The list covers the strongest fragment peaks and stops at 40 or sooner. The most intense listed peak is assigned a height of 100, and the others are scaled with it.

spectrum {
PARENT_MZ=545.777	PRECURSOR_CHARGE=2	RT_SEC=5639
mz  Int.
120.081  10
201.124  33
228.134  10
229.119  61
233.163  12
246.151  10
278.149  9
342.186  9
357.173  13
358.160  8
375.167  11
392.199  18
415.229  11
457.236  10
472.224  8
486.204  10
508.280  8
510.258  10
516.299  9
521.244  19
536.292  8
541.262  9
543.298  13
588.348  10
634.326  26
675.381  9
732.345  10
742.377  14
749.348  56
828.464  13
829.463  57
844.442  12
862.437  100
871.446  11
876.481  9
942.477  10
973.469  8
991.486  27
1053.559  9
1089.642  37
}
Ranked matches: {"VEIDLENMK": 0.99}
Calculated mass: 1089.5376 Da
Share of listed intensity explained: 52%
Bonds covered: 7 of 8
Precursor neutral mass: 1089.539 Da
Fragment assignments: 201.124: a2; 229.119: b2; 278.149: y2; 358.160: int. EID; 375.167: y3-NH3; 392.199: y3; 457.236: b4; 521.244: y4; 634.326: y5; 749.348: y6; 862.437: y7; 973.469: y8-H2O; 991.486: y8

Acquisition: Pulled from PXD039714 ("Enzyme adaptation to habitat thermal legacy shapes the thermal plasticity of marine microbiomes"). Sample conditions: organism: marine sediment microbial community; material: marine sediment proteome. Protease: trypsin. Acquired on TripleTOF 5600.